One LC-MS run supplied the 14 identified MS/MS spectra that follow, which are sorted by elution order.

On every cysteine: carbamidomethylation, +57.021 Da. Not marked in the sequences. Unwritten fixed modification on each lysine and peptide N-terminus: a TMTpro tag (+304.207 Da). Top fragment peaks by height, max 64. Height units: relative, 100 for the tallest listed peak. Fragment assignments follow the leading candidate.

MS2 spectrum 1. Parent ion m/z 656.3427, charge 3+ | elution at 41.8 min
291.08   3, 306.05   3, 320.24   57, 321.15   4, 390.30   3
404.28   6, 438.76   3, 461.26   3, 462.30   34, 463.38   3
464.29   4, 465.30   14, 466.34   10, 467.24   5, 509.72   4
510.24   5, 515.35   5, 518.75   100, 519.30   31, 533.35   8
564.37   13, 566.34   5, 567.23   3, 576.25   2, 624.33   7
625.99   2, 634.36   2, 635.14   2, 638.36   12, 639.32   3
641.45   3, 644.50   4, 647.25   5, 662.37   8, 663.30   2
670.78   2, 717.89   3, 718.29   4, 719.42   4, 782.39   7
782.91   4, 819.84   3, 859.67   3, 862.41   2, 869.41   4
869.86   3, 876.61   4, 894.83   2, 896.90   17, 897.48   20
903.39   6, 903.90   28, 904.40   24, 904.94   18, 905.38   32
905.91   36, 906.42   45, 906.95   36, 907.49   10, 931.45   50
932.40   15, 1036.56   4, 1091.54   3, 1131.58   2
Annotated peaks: 404.28 is b1, 515.35 is b2-H2O, 518.75 is y6²⁺, 533.35 is b2, 576.25 is y7²⁺, 634.36 is a3, 662.37 is b3, 663.30 is b3+i, 717.89 is y10²⁺, 719.42 is b4, 782.39 is y11²⁺, 876.61 is y5, 896.90 is b11²⁺, 931.45 is b6, 932.40 is b6+i, 1036.56 is y6, 1091.54 is b7
Peptide candidates:
- VEEGPDCPGKDR, secure

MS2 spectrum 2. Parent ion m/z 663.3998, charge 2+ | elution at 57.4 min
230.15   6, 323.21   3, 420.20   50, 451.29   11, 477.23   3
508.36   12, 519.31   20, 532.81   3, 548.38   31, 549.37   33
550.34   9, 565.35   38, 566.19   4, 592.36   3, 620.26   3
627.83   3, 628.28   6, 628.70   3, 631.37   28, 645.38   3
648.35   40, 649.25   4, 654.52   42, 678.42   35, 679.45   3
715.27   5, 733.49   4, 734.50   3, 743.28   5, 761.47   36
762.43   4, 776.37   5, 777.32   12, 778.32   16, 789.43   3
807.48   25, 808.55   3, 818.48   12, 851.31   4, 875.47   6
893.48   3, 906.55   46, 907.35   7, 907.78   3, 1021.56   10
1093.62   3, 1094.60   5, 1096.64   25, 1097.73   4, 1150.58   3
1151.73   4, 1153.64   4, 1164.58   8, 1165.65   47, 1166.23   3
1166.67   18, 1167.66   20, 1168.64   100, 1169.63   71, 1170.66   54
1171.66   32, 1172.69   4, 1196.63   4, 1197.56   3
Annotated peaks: 420.20 is b1, 451.29 is y1, 508.36 is y2, 519.31 is b2, 548.38 is y3-NH3, 565.35 is y3, 566.19 is y3+i, 620.26 is a3, 631.37 is b3-NH3, 648.35 is b3, 649.25 is b3+i, 654.52 is prec-H2O²⁺, 678.42 is y4, 679.45 is y4+i, 733.49 is a4, 761.47 is b4, 762.43 is b4+i, 789.43 is y5-H2O, 807.48 is y5, 808.55 is y5+i, 818.48 is b5, 875.47 is b6, 906.55 is y6, 907.35 is y6+i
Peptide candidates:
- DVELGGK, secure

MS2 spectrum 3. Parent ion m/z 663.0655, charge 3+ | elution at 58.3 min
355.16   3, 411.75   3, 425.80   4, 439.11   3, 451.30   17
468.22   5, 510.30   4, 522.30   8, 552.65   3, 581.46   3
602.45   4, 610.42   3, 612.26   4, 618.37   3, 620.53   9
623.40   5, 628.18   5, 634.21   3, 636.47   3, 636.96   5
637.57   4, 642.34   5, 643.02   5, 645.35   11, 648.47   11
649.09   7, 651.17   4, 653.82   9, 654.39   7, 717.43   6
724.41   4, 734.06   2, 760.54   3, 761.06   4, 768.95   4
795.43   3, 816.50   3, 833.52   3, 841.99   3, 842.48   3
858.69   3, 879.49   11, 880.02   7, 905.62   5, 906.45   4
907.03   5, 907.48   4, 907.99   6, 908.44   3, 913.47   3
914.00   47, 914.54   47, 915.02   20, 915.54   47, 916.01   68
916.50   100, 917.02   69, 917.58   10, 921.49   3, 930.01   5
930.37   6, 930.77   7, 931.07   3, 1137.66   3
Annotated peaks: 451.30 is y1, 468.22 is b1, 522.30 is y2, 581.46 is b2, 623.40 is y3, 768.95 is b12²⁺, 795.43 is y5, 833.52 is b4-NH3, 1137.66 is y9
Peptide candidates:
- YLLRPTGSATTAK, probable

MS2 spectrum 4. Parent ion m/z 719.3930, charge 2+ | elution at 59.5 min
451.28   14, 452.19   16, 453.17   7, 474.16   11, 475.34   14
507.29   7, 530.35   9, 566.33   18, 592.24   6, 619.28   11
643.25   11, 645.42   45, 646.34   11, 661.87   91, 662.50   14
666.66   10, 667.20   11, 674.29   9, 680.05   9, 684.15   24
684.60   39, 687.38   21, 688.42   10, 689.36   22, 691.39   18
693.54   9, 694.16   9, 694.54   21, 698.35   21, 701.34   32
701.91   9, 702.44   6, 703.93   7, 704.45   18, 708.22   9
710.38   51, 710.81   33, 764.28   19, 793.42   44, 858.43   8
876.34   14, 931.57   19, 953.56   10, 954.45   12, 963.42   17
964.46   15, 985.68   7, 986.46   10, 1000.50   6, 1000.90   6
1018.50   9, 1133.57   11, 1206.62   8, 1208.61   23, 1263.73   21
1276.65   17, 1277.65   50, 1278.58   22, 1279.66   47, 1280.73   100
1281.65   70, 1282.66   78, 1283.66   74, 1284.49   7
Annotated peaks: 475.34 is b2, 507.29 is y4, 619.28 is b4, 710.38 is prec-H2O²⁺, 858.43 is y8-H2O, 876.34 is y8, 931.57 is b7, 963.42 is y9, 1000.50 is b8-H2O, 1018.50 is b8, 1263.73 is b10
Peptide candidates:
- GLSGVNVSMNR, probable

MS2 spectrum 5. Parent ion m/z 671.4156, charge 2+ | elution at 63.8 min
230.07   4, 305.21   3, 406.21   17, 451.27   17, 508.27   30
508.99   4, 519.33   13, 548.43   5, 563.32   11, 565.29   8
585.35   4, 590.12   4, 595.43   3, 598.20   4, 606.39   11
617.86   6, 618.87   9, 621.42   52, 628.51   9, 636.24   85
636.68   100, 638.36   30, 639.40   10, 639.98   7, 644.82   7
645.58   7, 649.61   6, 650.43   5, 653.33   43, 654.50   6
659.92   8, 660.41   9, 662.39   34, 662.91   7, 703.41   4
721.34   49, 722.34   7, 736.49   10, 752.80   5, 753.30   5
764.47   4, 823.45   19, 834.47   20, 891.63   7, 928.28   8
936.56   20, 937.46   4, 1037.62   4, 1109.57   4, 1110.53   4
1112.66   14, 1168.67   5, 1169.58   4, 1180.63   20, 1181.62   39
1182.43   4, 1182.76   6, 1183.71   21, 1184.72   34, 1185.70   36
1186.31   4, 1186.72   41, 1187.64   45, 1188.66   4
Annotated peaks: 406.21 is b1, 451.27 is y1, 508.27 is y2, 519.33 is b2, 606.39 is b3, 621.42 is y3, 662.39 is prec-H2O²⁺, 703.41 is b4-H2O, 721.34 is b4, 722.34 is b4+i, 736.49 is y4, 823.45 is y5, 834.47 is b5, 891.63 is b6, 936.56 is y6, 937.46 is y6+i
Peptide candidates:
- TLSDLGK, secure

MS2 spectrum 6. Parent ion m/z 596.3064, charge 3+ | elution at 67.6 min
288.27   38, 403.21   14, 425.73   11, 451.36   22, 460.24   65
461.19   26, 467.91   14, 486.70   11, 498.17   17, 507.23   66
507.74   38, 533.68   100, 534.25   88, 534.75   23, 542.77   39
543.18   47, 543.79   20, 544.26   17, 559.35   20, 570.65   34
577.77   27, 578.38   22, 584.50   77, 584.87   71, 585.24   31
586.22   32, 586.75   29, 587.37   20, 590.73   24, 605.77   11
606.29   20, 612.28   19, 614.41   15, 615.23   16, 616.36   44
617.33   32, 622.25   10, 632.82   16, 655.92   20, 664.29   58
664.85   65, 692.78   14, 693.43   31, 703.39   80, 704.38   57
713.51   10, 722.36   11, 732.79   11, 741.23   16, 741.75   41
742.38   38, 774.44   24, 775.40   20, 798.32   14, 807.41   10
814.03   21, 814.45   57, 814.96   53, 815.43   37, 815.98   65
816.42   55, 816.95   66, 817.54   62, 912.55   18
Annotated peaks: 288.27 is y2, 403.21 is y3, 460.24 is y4, 461.19 is y4+i, 543.18 is b7²⁺, 559.35 is y5, 584.50 is a3, 586.22 is b8²⁺, 612.28 is b3, 616.36 is y6, 664.29 is b10²⁺, 692.78 is b11²⁺, 703.39 is y7, 774.44 is y8, 912.55 is b5
Peptide candidates:
- YGSWNTASGVGDLR, secure

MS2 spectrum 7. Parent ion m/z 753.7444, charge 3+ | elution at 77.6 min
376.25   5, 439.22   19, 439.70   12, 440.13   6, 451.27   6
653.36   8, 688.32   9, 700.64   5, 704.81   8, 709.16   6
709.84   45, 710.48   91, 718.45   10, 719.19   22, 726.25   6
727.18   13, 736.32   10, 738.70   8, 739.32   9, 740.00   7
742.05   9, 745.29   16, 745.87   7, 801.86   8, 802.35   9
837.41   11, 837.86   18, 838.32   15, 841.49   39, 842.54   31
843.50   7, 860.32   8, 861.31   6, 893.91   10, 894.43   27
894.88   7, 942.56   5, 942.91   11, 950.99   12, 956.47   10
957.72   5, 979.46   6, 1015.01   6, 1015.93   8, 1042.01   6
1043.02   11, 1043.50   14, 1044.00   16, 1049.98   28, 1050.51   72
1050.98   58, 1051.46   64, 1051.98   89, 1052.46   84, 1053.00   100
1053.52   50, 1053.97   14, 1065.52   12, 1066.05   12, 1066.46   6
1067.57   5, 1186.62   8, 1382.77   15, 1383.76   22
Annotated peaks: 376.25 is b1, 439.22 is b5²⁺, 709.84 is b10²⁺, 736.32 is b11-H2O²⁺, 745.29 is b11²⁺, 802.35 is b12²⁺, 837.86 is b13²⁺, 841.49 is y8, 860.32 is b5-NH3, 894.43 is b14²⁺, 942.91 is y17²⁺, 950.99 is b15²⁺, 956.47 is y9 or b6-H2O, 1043.50 is b17²⁺, 1186.62 is y11, 1382.77 is y13
Peptide candidates:
- ACQGRPVTEDALALLGQR, secure

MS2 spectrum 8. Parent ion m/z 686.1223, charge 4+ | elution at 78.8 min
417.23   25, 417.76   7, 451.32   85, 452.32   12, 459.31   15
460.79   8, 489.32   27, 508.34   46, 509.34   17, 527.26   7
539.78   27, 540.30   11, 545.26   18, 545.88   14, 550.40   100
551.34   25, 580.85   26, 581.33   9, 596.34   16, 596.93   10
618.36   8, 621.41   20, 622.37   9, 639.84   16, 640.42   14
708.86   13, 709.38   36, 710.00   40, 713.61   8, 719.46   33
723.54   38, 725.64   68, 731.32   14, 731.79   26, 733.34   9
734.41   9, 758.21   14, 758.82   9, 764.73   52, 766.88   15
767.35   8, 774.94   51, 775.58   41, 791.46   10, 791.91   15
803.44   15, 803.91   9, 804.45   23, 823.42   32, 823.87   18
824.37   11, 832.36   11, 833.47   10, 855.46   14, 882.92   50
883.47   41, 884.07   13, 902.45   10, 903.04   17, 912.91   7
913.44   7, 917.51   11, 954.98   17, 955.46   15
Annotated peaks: 417.76 is y5²⁺, 451.32 is y1, 452.32 is y1+i, 550.40 is y2, 551.34 is y2+i, 618.36 is b3, 723.54 is b12-H2O²⁺, 733.34 is b4, 791.46 is y13²⁺, 804.45 is b5, 823.42 is b14-H2O²⁺, 832.36 is b14²⁺, 855.46 is y15²⁺, 882.92 is b15²⁺, 913.44 is y16²⁺, 917.51 is b6, 954.98 is b17²⁺
Peptide candidates:
- VDVDALDGADTSSITGSPSVVK, secure

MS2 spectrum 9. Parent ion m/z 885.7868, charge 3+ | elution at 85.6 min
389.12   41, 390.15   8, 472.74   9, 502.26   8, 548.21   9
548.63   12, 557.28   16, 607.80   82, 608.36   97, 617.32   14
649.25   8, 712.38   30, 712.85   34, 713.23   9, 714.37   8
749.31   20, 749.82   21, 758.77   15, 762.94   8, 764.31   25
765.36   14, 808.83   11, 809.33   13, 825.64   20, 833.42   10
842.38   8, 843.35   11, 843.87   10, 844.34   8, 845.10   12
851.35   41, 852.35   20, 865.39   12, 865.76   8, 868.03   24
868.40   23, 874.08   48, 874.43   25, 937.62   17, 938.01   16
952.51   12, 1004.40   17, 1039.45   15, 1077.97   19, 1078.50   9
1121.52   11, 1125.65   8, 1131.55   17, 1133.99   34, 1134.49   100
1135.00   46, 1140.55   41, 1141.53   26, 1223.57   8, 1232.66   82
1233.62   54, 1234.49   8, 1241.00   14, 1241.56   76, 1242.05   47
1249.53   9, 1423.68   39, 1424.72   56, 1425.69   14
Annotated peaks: 389.12 is y3, 390.15 is y3+i, 502.26 is y4, 649.25 is y5, 712.85 is y13²⁺, 749.31 is b12-H2O²⁺, 762.94 is y14²⁺, 764.31 is y6, 765.36 is y6+i, 808.83 is b13²⁺, 833.42 is y7-H2O, 842.38 is b5, 843.35 is b14-H2O²⁺, 851.35 is y7, 852.35 is y7+i, 937.62 is b16-H2O²⁺, 952.51 is y8, 1039.45 is y9, 1077.97 is b18²⁺, 1131.55 is b8, 1134.49 is b19²⁺, 1140.55 is y10, 1141.53 is y10+i, 1232.66 is b9, 1233.62 is b9+i, 1241.56 is b21²⁺, 1423.68 is y13
Peptide candidates:
- YVFAGTSTTPSVTSTSDFIDVR, secure

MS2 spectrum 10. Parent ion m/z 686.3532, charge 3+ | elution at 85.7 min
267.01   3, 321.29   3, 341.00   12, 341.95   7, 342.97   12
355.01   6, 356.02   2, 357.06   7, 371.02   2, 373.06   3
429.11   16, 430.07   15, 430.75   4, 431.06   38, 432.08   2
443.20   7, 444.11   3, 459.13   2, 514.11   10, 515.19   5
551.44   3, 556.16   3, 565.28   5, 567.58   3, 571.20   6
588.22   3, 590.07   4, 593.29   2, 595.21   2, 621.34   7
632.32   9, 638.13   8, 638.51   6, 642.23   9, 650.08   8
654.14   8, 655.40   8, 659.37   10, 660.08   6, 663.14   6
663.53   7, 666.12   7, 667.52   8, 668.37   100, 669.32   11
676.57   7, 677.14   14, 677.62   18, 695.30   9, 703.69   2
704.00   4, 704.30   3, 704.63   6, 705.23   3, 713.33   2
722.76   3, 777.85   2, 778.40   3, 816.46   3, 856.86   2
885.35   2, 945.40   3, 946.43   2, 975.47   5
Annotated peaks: 621.34 is b8²⁺, 632.32 is y6, 677.62 is b9²⁺, 816.46 is y8, 945.40 is y9, 946.43 is y9+i, 975.47 is b6
Peptide candidates:
- DLDVVEHELAEAEAGR, probable

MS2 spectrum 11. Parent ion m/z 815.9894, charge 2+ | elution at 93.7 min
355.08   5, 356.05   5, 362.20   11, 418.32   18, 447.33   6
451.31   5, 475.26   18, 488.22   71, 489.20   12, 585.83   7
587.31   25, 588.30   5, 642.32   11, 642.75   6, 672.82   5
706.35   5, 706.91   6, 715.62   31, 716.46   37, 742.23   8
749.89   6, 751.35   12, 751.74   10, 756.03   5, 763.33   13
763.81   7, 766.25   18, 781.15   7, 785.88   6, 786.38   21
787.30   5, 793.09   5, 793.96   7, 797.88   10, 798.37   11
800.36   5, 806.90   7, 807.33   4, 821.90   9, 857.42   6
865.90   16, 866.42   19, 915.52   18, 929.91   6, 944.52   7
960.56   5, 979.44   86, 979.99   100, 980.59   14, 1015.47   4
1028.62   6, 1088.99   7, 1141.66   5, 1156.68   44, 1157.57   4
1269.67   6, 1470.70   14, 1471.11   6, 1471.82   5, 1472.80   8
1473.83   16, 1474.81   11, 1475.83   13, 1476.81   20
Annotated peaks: 362.20 is b1, 447.33 is a2, 475.26 is b2, 716.46 is y6, 800.36 is b5, 915.52 is b6, 960.56 is y8, 1028.62 is b7, 1141.66 is b8, 1156.68 is y10, 1157.57 is y10+i, 1269.67 is y11
Peptide candidates:
- GLPVEDLILTTR, probable

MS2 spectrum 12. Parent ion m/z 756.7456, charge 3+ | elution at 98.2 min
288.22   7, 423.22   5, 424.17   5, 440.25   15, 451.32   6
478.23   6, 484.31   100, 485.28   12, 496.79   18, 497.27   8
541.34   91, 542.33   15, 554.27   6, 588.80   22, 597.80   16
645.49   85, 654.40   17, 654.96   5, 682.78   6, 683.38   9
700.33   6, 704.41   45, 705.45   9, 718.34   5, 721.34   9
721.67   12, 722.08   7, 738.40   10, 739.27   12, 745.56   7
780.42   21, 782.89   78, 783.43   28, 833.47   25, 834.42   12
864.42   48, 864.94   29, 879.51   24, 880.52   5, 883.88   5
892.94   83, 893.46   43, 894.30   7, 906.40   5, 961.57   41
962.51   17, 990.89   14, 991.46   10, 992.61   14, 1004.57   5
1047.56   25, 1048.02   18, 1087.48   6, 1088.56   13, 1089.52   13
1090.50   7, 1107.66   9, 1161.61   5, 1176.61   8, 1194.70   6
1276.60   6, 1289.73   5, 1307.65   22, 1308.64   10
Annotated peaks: 288.22 is y2, 440.25 is b6²⁺, 484.31 is y4, 485.28 is y4+i, 496.79 is b7²⁺, 541.34 is y5, 542.33 is y5+i, 554.27 is b8²⁺, 588.80 is b9-H2O²⁺, 597.80 is b9²⁺, 645.49 is b10-H2O²⁺, 654.40 is b10²⁺, 704.41 is y6, 705.45 is y6+i, 718.34 is b11²⁺, 780.42 is b5, 782.89 is b12²⁺, 833.47 is y7, 834.42 is y7+i, 864.42 is b13²⁺, 879.51 is b6, 880.52 is b6+i, 883.88 is b14-H2O²⁺, 892.94 is b14²⁺, 961.57 is y8, 962.51 is y8+i, 990.89 is b16²⁺, 992.61 is b7, 1047.56 is b17²⁺, 1107.66 is b8, 1161.61 is y10, 1176.61 is b9-H2O, 1194.70 is b9, 1276.60 is y11, 1289.73 is b10-H2O, 1307.65 is b10, 1308.64 is b10+i
Peptide candidates:
- GMSTVVLDSIQEYGPVLR, secure

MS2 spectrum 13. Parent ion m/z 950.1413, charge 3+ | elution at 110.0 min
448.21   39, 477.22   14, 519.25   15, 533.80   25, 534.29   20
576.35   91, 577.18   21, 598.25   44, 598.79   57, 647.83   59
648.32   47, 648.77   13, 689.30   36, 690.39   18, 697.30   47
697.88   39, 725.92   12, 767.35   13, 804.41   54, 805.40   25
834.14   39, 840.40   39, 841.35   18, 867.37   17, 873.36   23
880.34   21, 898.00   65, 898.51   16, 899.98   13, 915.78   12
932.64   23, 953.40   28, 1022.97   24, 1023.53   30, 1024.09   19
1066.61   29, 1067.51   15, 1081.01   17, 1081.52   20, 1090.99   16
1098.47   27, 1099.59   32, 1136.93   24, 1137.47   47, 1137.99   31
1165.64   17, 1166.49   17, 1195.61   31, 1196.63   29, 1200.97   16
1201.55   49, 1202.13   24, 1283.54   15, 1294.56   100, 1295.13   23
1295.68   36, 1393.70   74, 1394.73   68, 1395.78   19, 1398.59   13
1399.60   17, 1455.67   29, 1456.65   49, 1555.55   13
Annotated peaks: 448.21 is y3, 519.25 is y4, 533.80 is b7²⁺, 576.35 is y5, 577.18 is y5+i, 689.30 is y6, 690.39 is y6+i, 725.92 is b11²⁺, 804.41 is y7, 805.40 is y7+i, 840.40 is b5, 841.35 is b5+i, 953.40 is b6, 1022.97 is b16²⁺, 1066.61 is b7, 1067.51 is b7+i, 1081.01 is b17²⁺, 1081.52 is y9-NH3, 1098.47 is y9, 1137.47 is b18²⁺, 1165.64 is b19²⁺, 1195.61 is b8, 1196.63 is b8+i, 1201.55 is b20²⁺, 1283.54 is y11, 1294.56 is b21²⁺ or b9, 1393.70 is b10, 1394.73 is b10+i, 1398.59 is y12, 1455.67 is y13
Peptide candidates:
- YGEDALLEVVGDGQFFDLGAWSR, secure

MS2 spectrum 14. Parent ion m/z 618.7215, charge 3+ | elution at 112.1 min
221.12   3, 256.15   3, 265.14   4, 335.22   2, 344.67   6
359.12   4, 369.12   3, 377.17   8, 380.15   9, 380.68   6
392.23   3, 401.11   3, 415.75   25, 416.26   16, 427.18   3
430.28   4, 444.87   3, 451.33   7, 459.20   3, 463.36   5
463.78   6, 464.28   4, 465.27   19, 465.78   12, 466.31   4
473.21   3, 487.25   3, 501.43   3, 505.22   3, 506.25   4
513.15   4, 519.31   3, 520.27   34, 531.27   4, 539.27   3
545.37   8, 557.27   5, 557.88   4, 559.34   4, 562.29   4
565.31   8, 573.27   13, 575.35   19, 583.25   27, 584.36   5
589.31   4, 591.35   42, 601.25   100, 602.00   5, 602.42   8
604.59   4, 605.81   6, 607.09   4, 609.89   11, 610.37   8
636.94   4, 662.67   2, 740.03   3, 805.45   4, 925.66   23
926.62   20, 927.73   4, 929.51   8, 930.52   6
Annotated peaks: 359.12 is y3, 380.15 is b5²⁺, 415.75 is b6²⁺, 430.28 is y4, 463.36 is y9²⁺, 465.27 is b7²⁺, 531.27 is y5, 575.35 is y12-NH3²⁺ or y12-H2O²⁺, 925.66 is y9, 929.51 is b7
Peptide candidates:
- QALAAAVPALLTALAR, probable

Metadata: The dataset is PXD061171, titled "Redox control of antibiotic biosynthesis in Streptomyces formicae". Sample origin: Streptomyces formicae. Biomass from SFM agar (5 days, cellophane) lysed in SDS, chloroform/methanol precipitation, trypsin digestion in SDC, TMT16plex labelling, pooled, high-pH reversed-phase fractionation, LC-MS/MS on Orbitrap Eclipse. enzyme=trypsin. MS2 spectra: CID, acquired on Orbitrap Eclipse. MS2 resolution: low (0.5 m/z tolerance).